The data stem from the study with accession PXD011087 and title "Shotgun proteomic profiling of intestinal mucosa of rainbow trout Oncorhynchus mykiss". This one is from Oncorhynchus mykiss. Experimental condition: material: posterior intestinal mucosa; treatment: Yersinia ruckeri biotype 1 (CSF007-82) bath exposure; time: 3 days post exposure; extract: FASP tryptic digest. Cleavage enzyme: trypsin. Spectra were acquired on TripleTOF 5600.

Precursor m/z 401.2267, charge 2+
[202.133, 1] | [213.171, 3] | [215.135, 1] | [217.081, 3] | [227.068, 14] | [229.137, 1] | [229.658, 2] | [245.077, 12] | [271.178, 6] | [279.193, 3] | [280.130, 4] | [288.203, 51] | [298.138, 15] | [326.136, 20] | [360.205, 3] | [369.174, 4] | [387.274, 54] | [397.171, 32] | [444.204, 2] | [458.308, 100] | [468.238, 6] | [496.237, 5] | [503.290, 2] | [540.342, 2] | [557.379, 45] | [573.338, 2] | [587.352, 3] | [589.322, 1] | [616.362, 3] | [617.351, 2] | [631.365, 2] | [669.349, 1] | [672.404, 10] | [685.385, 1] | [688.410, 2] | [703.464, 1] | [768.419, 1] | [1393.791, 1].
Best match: EDVAVIR
Match probability: 99%
Mods: none
Calculated monoisotopic mass: 800.4392 Da
Bonds covered: 5 of 6
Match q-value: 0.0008
Precursor neutral mass: 800.439 Da
Stretches of unproven order: I6-R7
Assigned peaks: 288.203 -> y2, 387.274 -> y3, 458.308 -> y4, 229.658 -> y4^2+, 557.379 -> y5, 279.193 -> y5^2+, 672.404 -> y6, 245.077 -> b2, 271.178 -> y2-NH3, 227.068 -> b2-H2O, 326.136 -> b3-H2O, 397.171 -> b4-H2O, 496.237 -> b5-H2O, 217.081 -> a2